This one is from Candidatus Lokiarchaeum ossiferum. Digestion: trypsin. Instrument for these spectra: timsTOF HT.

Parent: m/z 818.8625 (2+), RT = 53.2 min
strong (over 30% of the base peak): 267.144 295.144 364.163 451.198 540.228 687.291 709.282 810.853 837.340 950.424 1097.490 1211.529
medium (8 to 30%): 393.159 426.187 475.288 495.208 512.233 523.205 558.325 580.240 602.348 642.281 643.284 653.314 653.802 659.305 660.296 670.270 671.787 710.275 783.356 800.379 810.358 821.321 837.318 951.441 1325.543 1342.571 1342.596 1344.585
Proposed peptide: FFMNFIQEESC(+57.02)GK, confident, 99%
PTMs: carbamidomethylation on C11
Precursor mass error: +2.6 ppm
Share of listed intensity explained: 78%
Backbone bonds with an ion: 9 of 12
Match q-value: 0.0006
Measured neutral mass: 1635.710 Da
Residues whose order the peaks leave open: C11-K13
Explained peaks: 364.16 y_3 | 451.20 y_4 | 580.24 y_5 | 709.28 y_6 | 837.34 y_7 | 950.42 y_8 | 1097.49 y_9 | 1211.53 y_10 | 1342.57 y_11 | 671.79 y_11++ | 295.14 b_2 | 426.19 b_3 | 540.23 b_4 | 687.29 b_5 | 800.38 b_6 | 1325.54 y_11-NH3 | 523.21 b_4-NH3 | 670.27 b_5-NH3 | 783.36 b_6-NH3 | 267.14 a_2 | 512.23 a_4 | 659.31 a_5 | 393.16 int. FMN